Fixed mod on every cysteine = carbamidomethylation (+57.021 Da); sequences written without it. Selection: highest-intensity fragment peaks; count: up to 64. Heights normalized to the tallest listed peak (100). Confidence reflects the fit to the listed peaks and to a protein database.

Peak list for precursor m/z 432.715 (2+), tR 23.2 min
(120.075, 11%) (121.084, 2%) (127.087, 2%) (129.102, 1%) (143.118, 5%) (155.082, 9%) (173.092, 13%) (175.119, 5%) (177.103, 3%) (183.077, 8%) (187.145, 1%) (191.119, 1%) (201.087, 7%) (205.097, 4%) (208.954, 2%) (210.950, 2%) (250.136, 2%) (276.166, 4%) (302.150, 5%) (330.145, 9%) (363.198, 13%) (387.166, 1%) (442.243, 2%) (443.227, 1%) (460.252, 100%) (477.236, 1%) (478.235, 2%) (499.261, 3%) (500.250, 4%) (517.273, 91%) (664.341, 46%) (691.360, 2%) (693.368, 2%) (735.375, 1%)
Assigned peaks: 175.119 (y1 +R); 276.166 (y2 +T); 363.198 (y3 +S); 460.252 (y4 +P); 517.273 (y5 +G); 664.341 (y6 +F); 735.375 (y7 +A); 201.087 (b2 +EA); 442.243 (y4-H2O); 443.227 (y4-NH3); 499.261 (y5-H2O); 500.250 (y5-NH3); 250.136 (y5-H2O^2+); 183.077 (b2-H2O); 330.145 (b3-H2O); 387.166 (b4-H2O); 173.092 (a2); 127.087 (internal GP-CO); 155.082 (internal GP); 177.103 (internal FG-CO); 205.097 (internal FG); 302.150 (internal FGP)
Peptide call: EAFGPSTR
Estimated probability: 0.99
Molecular formula: C37H57N11O13 | Monoisotopic mass: 863.4137 Da | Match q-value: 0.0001

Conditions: Digestion protease: trypsin. Note that the instrument was Q Exactive.